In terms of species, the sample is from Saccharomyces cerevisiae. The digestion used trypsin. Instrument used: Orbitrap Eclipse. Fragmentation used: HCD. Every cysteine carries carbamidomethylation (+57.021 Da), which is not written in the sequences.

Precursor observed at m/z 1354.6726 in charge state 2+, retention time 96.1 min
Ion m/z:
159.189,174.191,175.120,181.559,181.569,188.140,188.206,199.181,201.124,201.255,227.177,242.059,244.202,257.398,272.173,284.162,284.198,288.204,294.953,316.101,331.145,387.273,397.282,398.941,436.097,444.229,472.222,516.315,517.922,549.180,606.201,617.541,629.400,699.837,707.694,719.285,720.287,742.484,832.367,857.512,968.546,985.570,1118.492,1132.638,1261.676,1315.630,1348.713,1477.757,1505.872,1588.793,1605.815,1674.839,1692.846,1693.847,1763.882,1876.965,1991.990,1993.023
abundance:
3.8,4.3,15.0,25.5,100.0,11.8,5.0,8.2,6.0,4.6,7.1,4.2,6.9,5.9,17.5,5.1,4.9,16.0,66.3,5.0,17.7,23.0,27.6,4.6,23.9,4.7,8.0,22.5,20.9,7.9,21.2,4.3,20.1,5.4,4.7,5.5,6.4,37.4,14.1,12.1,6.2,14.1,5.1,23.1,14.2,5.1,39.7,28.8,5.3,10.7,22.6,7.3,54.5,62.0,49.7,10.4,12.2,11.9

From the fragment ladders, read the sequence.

Precursor m/z 1354.6726 at 2+ works out to 2707.331 Da neutral mass.

For the y series, read from the C-terminus and start from water plus a proton (19.018):
y1 175.120: +156.102 = R
y2 288.204: +113.084 = L/I
y3 387.273: +99.069 = V
y4 516.315: +129.042 = E
y5 629.400: +113.085 = L/I
y6 742.484: +113.084 = L/I
y7 857.512: +115.028 = D
y8 985.570: +128.058 = Q
y9 1132.638: +147.068 = F
y10 1261.676: +129.038 = E
y11 1348.713: +87.037 = S
y12 1477.757: +129.044 = E
y13 1605.815: +128.058 = Q
y14 1692.846: +87.031 = S
y15 1763.882: +71.036 = A
y16 1876.965: +113.083 = L/I
y17 1991.990: +115.025 = D
Step from the final y ion to the whole peptide (MH+): 716.35 = an unread stretch

Beginning at a proton (1.007), read the b ions from the N-terminus:
b2 227.177: +226.170 = perhaps L/I + L/I
b? 397.282: +170.105 = perhaps A + V, or G + L/I (order unknown)
b? 832.367: +435.085 = an unread stretch

Joining the ladders at b 397.282 and y 1991.990: 320.07 = perhaps C(+57.02) + C(+57.02)

Partial sequence: [226.170 Da][170.105 Da][320.07 Da]DLASQESEFQDLLEVLR. Leu and Ile weigh the same, so both are written L.

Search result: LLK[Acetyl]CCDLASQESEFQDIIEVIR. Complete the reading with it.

LL weighs 226.168, for the gap of 226.170.
K[Acetyl] weighs 170.106, for the gap of 170.105.
C[Carbamidomethyl]C[Carbamidomethyl] weighs 320.061, for the gap of 320.07.
Total: 2707.320 Da calculated, 2707.331 Da from the precursor.

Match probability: 99%
What each peak is: 1693.85 y14 isotope, 1692.85 y14, 1763.88 y15, 1348.71 y11, 742.48 y6, 1477.76 y12, 397.28 b3, 436.10 CCD internal, 1132.64 y9, 387.27 y3, 1605.82 y13, 516.32 y4, 606.20 K[Acetyl]CCD internal, 629.40 y5, 331.15 K[Acetyl]C internal, 288.20 y2, 175.12 y1, 1261.68 y10, 985.57 y8, 832.37 b6, 1991.99 y17, 857.51 y7, 1588.79 y13-NH3, 1876.97 y16, 199.18 a2, 549.18 CCDL internal, 1674.84 y14-H2O, 227.18 b2, 968.55 y8-NH3, 284.20 LK[Acetyl] internal, 444.23 LK[Acetyl]C internal